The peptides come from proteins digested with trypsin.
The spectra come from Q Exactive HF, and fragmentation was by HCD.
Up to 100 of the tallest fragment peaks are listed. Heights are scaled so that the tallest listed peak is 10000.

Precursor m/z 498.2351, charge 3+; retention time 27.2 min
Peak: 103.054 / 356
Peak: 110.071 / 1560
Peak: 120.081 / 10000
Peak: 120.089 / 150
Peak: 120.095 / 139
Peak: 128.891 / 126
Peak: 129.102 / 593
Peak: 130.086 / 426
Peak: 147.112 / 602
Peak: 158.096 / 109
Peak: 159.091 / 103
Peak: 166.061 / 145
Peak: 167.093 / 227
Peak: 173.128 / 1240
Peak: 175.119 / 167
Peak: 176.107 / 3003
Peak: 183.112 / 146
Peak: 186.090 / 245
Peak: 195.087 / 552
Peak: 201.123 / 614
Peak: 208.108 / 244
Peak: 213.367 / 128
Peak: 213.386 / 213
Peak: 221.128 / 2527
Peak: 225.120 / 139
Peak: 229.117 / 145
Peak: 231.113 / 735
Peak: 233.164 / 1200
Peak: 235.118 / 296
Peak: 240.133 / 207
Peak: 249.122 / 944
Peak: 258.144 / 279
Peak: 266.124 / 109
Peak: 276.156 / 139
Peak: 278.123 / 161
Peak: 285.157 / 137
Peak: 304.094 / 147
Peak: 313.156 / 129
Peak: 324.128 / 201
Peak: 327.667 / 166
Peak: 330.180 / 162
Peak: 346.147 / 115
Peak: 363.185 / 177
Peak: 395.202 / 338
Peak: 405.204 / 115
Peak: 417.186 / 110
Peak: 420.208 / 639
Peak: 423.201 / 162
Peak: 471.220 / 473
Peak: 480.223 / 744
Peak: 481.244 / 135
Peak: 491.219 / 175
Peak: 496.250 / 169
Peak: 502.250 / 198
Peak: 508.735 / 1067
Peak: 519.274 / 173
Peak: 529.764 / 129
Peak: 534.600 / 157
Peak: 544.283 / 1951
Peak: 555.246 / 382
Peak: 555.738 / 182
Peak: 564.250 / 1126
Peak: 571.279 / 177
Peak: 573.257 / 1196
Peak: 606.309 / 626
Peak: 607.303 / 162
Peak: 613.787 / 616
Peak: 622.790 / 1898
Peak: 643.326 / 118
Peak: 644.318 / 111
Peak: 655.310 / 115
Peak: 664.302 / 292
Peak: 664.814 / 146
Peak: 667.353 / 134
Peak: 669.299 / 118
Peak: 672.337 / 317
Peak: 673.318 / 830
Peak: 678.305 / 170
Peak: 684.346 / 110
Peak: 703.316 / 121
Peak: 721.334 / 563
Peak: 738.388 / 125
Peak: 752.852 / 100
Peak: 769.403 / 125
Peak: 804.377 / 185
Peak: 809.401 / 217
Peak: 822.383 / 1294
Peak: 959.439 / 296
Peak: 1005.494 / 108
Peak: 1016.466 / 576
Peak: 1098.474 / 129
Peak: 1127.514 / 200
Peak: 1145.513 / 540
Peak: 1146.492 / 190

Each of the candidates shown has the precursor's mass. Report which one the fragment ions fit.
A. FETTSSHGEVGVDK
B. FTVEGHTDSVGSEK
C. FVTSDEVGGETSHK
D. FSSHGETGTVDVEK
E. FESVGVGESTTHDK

Answer B: FTVEGHTDSVGSEK. Totals of matched b and y ions: 2 for A, 17 for B, 4 for C, 3 for D and 2 for E.

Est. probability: 99%
Assigned peaks: immonium H (110.07) | immonium F (120.08) | y1-H2O (129.10) | y1-NH3 (130.09) | y1 (147.11) | int. GH-CO (167.09) | int. TV-CO (173.13) | int. TV-H2O (183.11) | int. GH (195.09) | int. TV (201.12) | a2 (221.13) | int. VE (229.12) | b2-H2O (231.11) | b2 (249.12) | y2-H2O (258.14) | y2 (276.16) | int. EGH (324.13) | b3-H2O (330.18) | y3 (363.19) | y4 (420.21) | int. VEGH (423.20) | y9-H2O^2 (471.22) | y9^2 (480.22) | y5-NH3 (502.25) | y10^2 (508.74) | y5 (519.27) | y11-H2O^2 (564.25) | y11^2 (573.26) | y6 (606.31) | y12-H2O^2 (613.79) | y12^2 (622.79) | y13-H2O^2 (664.30) | y13^2 (673.32) | y7-H2O (703.32) | y7 (721.33) | y8-H2O (804.38) | y8 (822.38) | y9 (959.44) | y10 (1016.47) | y11-H2O (1127.51) | y11 (1145.51)